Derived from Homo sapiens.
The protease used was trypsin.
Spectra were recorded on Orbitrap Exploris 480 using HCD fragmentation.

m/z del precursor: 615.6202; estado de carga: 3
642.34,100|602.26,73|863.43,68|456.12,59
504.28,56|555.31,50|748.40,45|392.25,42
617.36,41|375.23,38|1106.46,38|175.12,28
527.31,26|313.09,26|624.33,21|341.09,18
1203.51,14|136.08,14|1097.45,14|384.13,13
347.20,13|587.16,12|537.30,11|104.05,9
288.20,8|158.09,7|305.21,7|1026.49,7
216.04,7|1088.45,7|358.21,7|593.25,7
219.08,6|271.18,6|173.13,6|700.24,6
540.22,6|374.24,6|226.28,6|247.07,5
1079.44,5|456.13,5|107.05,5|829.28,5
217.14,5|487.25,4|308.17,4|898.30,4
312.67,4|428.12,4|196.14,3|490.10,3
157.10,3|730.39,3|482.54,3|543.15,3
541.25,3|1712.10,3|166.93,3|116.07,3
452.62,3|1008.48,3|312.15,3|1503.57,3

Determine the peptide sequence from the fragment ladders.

The neutral mass is 1843.839 Da for the 3+ precursor at m/z 615.6202.

From a start of water plus a proton (19.018), the y ions read from the C-terminal end:
y1 175.12: +156.10 = R
y2 288.20: +113.08 = L/I
y3 375.23: +87.03 = S
y4 504.28: +129.05 = E
y5 617.36: +113.08 = L/I
y6 748.40: +131.04 = M
y7 863.43: +115.03 = D
y8 1106.46: +243.03 = Y(+79.97)
y9 1203.51: +97.05 = P
From the end of the y ladder to the whole peptide (MH+): 641.34 = an unassigned stretch

Beginning at a proton (1.007), read the b ions from the N-terminus:
b1 392.25: +391.24 = S with the terminal +304.21
b2 555.31: +163.06 = Y
b3 642.34: +87.03 = S
b(n) 1097.45: +455.11 = an unassigned stretch

Calculated mass 1843.839 Da; matched peptide [TMTpro]-SYSPY[Phospho]DMLESIR. Caveat: nothing in these steps tells L from I.

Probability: 0.99
Ions assigned:
M immonium	104.05
Y immonium	136.08
y1-NH3	158.09
y1	175.12
Y(ph) immonium	216.04
DM-CO internal	219.08
DM internal	247.07
y2-NH3	271.18
y2	288.20
cleaved tag	305.21
PY[Phospho]-CO internal	313.09
PY[Phospho] internal	341.09
y3-NH3	358.21
y3	375.23
b1	392.25
SPY[Phospho] internal	428.12
PY[Phospho]D internal	456.12
y4-NH3	487.25
Y[Phospho]DM internal	490.10
y4	504.28
a2	527.31
b2-H2O	537.30
SPY[Phospho]D internal	543.15
b2	555.31
PY[Phospho]DM internal	587.16
y9-H2O++	593.25
y9++	602.26
y5	617.36
b3-H2O	624.33
b3	642.34
PY[Phospho]DML internal	700.24
y6-H2O	730.39
y6	748.40
PY[Phospho]DMLE internal	829.28
y7	863.43
b6-H2O	1079.44
y8-H2O	1088.45
b6	1097.45
y8	1106.46
y9	1203.51